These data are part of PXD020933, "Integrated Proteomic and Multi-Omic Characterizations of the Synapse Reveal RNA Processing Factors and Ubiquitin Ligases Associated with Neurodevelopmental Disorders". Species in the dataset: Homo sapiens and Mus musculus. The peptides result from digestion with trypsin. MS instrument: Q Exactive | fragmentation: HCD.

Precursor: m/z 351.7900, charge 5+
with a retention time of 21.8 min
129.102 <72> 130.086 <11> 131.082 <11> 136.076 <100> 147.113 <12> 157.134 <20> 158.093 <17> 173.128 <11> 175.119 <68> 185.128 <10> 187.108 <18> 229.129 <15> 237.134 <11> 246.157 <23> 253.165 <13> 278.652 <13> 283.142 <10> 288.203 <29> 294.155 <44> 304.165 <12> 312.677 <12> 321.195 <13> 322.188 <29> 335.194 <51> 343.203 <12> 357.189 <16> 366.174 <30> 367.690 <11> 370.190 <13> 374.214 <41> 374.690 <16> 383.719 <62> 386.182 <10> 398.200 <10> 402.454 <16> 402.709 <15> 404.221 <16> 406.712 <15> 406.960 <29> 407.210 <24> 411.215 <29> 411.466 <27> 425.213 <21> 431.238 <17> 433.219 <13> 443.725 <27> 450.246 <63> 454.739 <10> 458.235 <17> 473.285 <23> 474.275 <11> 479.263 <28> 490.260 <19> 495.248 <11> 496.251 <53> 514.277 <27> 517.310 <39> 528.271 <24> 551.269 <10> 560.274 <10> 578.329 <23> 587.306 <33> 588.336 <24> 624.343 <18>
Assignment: IRENRPPGTFHQFR (confidence 99%)
Calculated mass: 1753.9125 Da; Mass error: +0.7 ppm; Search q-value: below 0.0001; Precursor neutral mass: 1753.914 Da; Order not shown by the fragments: I1-R5, P7-T9
Ions assigned:
ion	m/z
y1	175.119
y3	450.246
b6 2+	383.719
b4-NH3	496.251
b5 2+	335.194
y4 2+	294.155
y4	587.306
y2	322.188
y1-NH3	158.093
y3-NH3	433.219
b2-NH3	253.165
y8 2+	495.248
y5 2+	367.690
int(TFH)	386.182
Further peaks fit a co-eluting peptide: VHELVVQAR (3+), giving b2 237.134, y2 246.157, b3 366.174, y3 374.214, y4 473.285, b4 479.263, b5 578.329